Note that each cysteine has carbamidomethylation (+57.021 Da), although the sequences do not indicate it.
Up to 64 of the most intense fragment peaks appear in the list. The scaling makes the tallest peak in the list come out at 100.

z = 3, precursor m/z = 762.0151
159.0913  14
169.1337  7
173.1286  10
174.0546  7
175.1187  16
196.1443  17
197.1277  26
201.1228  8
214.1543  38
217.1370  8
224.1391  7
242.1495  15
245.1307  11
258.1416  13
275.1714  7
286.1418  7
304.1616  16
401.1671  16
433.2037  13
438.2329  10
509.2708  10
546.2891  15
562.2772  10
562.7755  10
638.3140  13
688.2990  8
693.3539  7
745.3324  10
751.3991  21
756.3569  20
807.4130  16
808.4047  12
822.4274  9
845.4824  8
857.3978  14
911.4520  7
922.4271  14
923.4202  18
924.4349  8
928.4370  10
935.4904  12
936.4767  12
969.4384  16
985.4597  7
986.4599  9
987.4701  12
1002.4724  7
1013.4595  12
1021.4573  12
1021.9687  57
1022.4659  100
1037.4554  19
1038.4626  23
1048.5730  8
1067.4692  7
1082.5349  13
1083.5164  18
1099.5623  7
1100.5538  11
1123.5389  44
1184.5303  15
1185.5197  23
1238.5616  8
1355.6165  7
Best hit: QLPFR[+0.9840]GDDGIFDDNFIEER 0.20 or QLPFRGDDGIFDDNFIEER as its M+1 isotope 0.10
The extra dalton could be deamidation or an isotope peak.
Peak assignments under the best match:
159.0913  14 = ?
169.1337  7 = ?
173.1286  10 = ?
174.0546  7 = ?
175.1187  16 = y1
196.1443  17 = ?
197.1277  26 = ?
201.1228  8 = ?
214.1543  38 = a2
217.1370  8 = ?
224.1391  7 = b2-H2O
242.1495  15 = b2
245.1307  11 = ?
258.1416  13 = ?
275.1714  7 = ?
286.1418  7 = int DGI
304.1616  16 = y2
401.1671  16 = int DDGI
433.2037  13 = y3
438.2329  10 = ?
509.2708  10 = ?
546.2891  15 = y4
562.2772  10 = ?
562.7755  10 = ?
638.3140  13 = ?
688.2990  8 = ?
693.3539  7 = y5
745.3324  10 = ?
751.3991  21 = ?
756.3569  20 = parent-NH3+++
807.4130  16 = y6
808.4047  12 = ?
822.4274  9 = ?
845.4824  8 = ?
857.3978  14 = ?
911.4520  7 = ?
922.4271  14 = y7
923.4202  18 = ?
924.4349  8 = ?
928.4370  10 = ?
935.4904  12 = ?
936.4767  12 = ?
969.4384  16 = b9-H2O
985.4597  7 = ?
986.4599  9 = ?
987.4701  12 = b9
1002.4724  7 = ?
1013.4595  12 = y17-NH3++
1021.4573  12 = ?
1021.9687  57 = y17++
1022.4659  100 = y17++ M+1
1037.4554  19 = y8
1038.4626  23 = y8 M+1
1048.5730  8 = ?
1067.4692  7 = ?
1082.5349  13 = b10-H2O
1083.5164  18 = b10-NH3
1099.5623  7 = ?
1100.5538  11 = b10
1123.5389  44 = ?
1184.5303  15 = y9
1185.5197  23 = ?
1238.5616  8 = ?
1355.6165  7 = ?

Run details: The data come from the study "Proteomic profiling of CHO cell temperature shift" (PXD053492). Source organism: Cricetulus griseus. The sample: strain: CHO-K1 (monoclonal antibody producing); material: cells; medium: SFM-II; treatment: 37 °C (no shift). Proteins were digested with trypsin. Note that the data were acquired on Orbitrap Eclipse with HCD fragmentation.